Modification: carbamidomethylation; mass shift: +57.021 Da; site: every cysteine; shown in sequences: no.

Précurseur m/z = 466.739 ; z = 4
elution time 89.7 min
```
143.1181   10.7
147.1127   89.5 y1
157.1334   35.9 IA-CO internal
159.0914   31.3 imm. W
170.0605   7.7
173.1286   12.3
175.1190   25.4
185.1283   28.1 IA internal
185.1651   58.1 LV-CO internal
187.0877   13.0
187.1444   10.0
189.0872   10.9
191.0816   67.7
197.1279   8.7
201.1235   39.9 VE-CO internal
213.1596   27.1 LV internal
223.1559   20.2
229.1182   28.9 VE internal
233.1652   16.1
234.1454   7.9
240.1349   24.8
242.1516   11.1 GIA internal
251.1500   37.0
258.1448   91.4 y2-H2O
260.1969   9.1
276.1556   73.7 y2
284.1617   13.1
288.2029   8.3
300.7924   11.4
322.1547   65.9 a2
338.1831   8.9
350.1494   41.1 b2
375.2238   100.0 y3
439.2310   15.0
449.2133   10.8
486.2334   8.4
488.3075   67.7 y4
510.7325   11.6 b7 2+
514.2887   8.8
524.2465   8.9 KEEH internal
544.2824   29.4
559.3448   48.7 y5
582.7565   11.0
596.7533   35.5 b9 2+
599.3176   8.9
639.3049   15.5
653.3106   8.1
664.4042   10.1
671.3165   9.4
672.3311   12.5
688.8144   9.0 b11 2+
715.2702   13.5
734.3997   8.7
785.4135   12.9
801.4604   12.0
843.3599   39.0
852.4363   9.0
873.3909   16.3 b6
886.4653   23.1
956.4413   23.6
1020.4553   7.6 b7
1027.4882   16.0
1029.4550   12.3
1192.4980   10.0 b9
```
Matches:
1. YWKEEHFN[Deamidated]GIALVEK (confidence 0.95)
Matched intensity: 59%; Bonds covered: 9 of 14; Species: Rattus norvegicus; Neutral mass: 1862.927 Da

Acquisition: The specimen is from Rattus norvegicus. Conditions of this sample: strain: Sprague-Dawley; material: liver; treatment: none (standard diet alone); dose: 0 mg/kg body weight; medium: standard diet; time: 12 weeks. Proteolysis: trypsin. Recorded with HCD fragmentation (instrument: Q Exactive).